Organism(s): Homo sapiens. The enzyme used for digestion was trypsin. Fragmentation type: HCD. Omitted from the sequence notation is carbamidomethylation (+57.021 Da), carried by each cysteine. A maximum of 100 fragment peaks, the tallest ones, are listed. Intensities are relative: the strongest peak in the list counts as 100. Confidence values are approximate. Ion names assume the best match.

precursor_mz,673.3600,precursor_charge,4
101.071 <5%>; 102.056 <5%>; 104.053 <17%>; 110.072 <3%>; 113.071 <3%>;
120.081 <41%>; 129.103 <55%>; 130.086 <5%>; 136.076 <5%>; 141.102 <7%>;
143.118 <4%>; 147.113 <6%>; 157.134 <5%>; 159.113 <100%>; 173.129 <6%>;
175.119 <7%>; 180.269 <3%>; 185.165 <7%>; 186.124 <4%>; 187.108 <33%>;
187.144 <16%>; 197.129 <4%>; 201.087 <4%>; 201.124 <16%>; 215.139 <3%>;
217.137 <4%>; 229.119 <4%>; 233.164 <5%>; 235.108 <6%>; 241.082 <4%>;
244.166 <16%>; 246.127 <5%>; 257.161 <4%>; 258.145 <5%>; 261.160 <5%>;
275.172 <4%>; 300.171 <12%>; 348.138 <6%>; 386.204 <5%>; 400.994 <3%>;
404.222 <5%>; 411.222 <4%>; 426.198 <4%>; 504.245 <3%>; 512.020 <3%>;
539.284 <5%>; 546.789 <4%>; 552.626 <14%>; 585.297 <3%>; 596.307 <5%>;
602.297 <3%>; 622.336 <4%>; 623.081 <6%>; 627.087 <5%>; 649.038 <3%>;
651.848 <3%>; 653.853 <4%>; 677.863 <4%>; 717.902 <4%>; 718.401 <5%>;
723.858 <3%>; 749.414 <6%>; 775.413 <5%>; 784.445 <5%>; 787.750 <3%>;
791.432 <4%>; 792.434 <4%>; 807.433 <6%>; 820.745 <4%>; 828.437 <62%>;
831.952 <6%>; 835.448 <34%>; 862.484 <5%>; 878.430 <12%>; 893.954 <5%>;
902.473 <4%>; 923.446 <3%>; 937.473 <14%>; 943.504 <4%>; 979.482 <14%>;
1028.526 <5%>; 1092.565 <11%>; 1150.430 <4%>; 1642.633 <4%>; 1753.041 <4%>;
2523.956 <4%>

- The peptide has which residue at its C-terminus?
  The residue is lysine (K).

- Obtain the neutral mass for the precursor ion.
  2689.411 Da. Working: subtract the proton mass 1.00728 from the m/z, then multiply by 4.

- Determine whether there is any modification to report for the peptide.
  No reportable modification.

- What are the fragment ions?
  m/z 147.113: y1
m/z 275.172: y2
m/z 807.433: y6
m/z 979.482: y8
m/z 1092.565: y9
m/z 546.789: y9++
m/z 653.853: y11++
m/z 717.902: y12++
m/z 775.413: y13++
m/z 831.952: y14++
m/z 749.414: y20+++
m/z 792.434: y21+++
m/z 835.448: y22+++
m/z 187.108: b2
m/z 1028.526: b10
m/z 129.103: y1-H2O
m/z 130.086: y1-NH3
m/z 257.161: y2-H2O
m/z 258.145: y2-NH3
m/z 386.204: y3-H2O
m/z 791.432: b15-NH3++
m/z 159.113: a2
m/z 101.071: imm(Q)
m/z 102.056: imm(E)
m/z 120.081: imm(F)
m/z 718.401: y12++ M+1

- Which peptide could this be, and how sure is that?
  SVEEGKIDGIIDKTIIGDFQKEQK (0.99)

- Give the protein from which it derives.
  Synapse-associated protein 1 (SYAP1, Q96A49), residues 86 to 109.

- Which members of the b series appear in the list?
  b2 and b10.

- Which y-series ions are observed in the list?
  y1, y2, y6, y8, y9, y11, y12, y13, y14, y20, y21 and y22.